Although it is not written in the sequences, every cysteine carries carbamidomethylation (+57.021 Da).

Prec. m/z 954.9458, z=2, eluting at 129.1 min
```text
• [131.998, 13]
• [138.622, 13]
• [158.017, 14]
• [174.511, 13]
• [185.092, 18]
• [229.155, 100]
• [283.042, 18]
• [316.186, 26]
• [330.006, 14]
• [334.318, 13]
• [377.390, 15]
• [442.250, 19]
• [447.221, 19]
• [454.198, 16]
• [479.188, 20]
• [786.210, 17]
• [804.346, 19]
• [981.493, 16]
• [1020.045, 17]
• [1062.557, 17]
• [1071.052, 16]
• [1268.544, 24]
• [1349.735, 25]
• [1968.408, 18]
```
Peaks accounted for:
m/z 229.155: y2
m/z 316.186: y3
m/z 447.221: b4
m/z 479.188: internal PDHE
m/z 1268.544: b11
Peptide candidates:
#1 LAFDVEDPDHEPDISPL (prob. 90%)
Modified residues: none | Elemental formula: C85H125N19O31 | Theoretical neutral mass: 1907.8789 Da | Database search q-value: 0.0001 | Protein: Coagulation factor IX (f9a, A0A671URX5) | Organism: Sparus aurata | Order not fixed by the main ion series: L1-D4, V5-E11, P12-I14, P16-L17

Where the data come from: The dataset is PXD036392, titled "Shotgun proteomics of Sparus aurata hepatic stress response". Sample source (organism): Sparus aurata. Experimental condition: material: liver; trial: net handling; time: 45 days. Proteolytic enzyme: trypsin. Note that the instrument was Q Exactive.